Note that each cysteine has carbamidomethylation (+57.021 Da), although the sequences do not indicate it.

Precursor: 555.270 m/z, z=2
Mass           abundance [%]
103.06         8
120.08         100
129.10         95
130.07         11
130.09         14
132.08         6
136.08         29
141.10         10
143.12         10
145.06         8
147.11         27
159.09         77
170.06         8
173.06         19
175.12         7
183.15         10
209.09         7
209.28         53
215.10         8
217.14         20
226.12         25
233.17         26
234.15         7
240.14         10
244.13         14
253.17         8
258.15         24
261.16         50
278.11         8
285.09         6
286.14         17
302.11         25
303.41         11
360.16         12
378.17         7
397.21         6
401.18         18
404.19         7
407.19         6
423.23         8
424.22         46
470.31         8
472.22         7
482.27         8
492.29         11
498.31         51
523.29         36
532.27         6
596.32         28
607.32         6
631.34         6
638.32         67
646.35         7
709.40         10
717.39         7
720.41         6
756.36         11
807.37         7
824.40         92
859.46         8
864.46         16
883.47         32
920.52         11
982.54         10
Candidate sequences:
1. DGLWDVYNK (0.99)
Elemental formula: C51H72N12O16; Theoretical neutral mass: 1108.5189 Da; Intensity explained: 54%; Bonds covered: 7 of 8; Source protein: Acetyl-CoA acetyltransferase 1, isoform A (Acat1, Q9W3N9); Taxon: Drosophila melanogaster; Specificity: one end was not made by the enzyme; Order not shown by the fragments: D1-G2
Annotated peaks: y1 at 147.11, y2 at 261.16, y3 at 424.22, y4 at 523.29, y5 at 638.32, y6 at 824.40, b2 at 173.06, b3 at 286.14, b4 at 472.22, y1-H2O at 129.10, y1-NH3 at 130.09, y2-NH3 at 244.13, y3-NH3 at 407.19, y6-NH3 at 807.37, y6-NH3^2+ at 404.19, a2 at 145.06, a3 at 258.15, internal DV at 215.10, internal YN at 278.11, internal WD at 302.11, internal DVY at 378.17, internal WDV at 401.18, Imm-Y at 136.08, Imm-W at 159.09

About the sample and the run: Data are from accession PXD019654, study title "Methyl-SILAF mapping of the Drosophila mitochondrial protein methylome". Sample source (organism): Drosophila melanogaster. Proteolysis was carried out with trypsin. Fragmentation = HCD.